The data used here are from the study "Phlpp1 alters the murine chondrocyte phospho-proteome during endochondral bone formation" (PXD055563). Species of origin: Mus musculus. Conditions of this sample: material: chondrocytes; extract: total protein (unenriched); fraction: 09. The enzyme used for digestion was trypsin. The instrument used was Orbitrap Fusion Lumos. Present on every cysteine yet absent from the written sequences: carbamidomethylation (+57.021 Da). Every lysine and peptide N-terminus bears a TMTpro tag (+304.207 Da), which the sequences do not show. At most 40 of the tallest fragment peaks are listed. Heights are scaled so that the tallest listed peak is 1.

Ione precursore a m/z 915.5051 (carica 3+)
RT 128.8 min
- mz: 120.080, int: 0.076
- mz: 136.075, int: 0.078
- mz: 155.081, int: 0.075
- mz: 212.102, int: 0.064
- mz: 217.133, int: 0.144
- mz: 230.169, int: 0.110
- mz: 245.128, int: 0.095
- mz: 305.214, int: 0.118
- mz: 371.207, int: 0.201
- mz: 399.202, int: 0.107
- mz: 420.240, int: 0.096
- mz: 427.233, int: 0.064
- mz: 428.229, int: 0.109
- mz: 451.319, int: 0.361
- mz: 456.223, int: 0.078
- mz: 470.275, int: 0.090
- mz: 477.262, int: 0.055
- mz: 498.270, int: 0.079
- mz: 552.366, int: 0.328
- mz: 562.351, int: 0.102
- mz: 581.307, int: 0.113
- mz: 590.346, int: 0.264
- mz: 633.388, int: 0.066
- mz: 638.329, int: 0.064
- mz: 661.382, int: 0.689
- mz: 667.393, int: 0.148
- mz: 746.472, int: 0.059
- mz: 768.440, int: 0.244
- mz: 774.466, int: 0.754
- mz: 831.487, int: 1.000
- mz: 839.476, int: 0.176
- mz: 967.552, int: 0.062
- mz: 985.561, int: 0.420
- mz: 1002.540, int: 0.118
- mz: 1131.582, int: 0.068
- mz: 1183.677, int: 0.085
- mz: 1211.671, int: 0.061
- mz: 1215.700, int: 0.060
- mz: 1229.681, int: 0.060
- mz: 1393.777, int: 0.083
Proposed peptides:
* DGLALGPGPFVTALEYATDTK: 0.99
PTMs: only the fixed ones; Elemental formula: C113[13C]14H200N24[15N]4O38; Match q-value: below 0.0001; Observed mass: 2743.493 Da
Ion assignments: 120.080: imm(F), 136.075: imm(Y), 155.081: GP internal, 212.102: GPG internal, 217.133: PF-CO internal, 245.128: PF internal, 305.214: cleaved tag, 399.202: PGPF internal, 420.240: b1, 451.319: y1, 477.262: b2, 498.270: PGPFV internal, 552.366: y2, 562.351: a3, 590.346: b3, 633.388: a4, 661.382: b4, 667.393: y3, 746.472: a5, 768.440: y4, 774.466: b5, 831.487: b6, 839.476: y5, 967.552: b8-H2O, 985.561: b8, 1002.540: y6, 1131.582: y7, 1211.671: b10-H2O, 1229.681: b10